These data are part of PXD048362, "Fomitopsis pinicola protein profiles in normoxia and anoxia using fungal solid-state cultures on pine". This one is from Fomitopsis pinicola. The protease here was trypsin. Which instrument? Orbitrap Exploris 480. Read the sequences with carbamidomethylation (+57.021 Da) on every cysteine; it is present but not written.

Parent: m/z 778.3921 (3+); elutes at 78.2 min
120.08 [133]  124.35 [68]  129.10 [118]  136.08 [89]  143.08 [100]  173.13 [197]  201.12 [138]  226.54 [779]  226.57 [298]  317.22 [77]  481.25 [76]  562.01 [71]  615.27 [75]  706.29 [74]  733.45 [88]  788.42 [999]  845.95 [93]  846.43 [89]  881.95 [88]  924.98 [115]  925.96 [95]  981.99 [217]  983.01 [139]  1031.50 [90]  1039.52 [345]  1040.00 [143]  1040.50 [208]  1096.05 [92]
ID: AAIDNSADPAQFRQDLFNIAR (90%)
Molecular formula: C101H157N31O33
Calculated mass: 2332.1560 Da
Mass error: -0.7 ppm
Cleavages seen: 6 of 20
Source protein: CCT-beta (FOMPIDRAFT_1169112, S8EZH2)
Residues: 137-157
Matched peaks:
y13 2+ 788.42
y18 2+ 1039.52
y17 2+ 981.99
imm F 120.08
y16 2+ 924.98
b2 143.08
y14 2+ 845.95
y19 2+ 1096.05